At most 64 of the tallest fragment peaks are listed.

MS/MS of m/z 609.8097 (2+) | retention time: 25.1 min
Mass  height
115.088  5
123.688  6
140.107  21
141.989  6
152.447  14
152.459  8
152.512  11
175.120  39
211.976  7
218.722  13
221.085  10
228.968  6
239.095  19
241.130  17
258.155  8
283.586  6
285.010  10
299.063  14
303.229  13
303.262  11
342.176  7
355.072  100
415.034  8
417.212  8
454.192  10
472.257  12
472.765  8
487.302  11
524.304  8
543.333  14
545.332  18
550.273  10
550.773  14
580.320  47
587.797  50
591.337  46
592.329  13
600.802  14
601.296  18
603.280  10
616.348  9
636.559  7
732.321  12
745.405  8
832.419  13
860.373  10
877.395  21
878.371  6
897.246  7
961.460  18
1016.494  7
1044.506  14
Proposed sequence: TRESEEQK(prop)R
P(correct): 0.90
Modifications: propionylation on K8; Precursor error: +4.0 ppm; Matched intensity: 27%; Bonds covered: 6 of 8; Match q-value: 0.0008; From protein: Glutamate dehydrogenase 1, mitochondrial (GLUD1, P00367); Location: 91-99
Fragment ions:
mz,ion
175.120,y1
487.302,y3
616.348,y4
832.419,y6
961.460,y7
258.155,b2
603.280,b5
732.321,b6
860.373,b7
1044.506,b8
550.273,y8-H2O 2+
550.773,y8-NH3 2+
241.130,b2-NH3
600.802,precursor-H2O 2+
601.296,precursor-NH3 2+

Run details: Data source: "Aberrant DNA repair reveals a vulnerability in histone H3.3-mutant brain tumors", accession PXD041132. Organism of origin: Homo sapiens. The study asks how pediatric glioma histone H3.3 mutations (K27M, G34R, G34V) affect histone modifications alongside aberrant DNA repair. U2OS cells expressing SNAP-tagged wild-type or mutant H3.3 were extracted, and histone bands were profiled for post-translational modifications by label-free LC-MS/MS, with solvent blanks included. Sample details: strain: U2OS; material: cells (histone gel bands from total extract). Cleaved with trypsin. The spectra come from Q Exactive HF, and fragmentation was by HCD.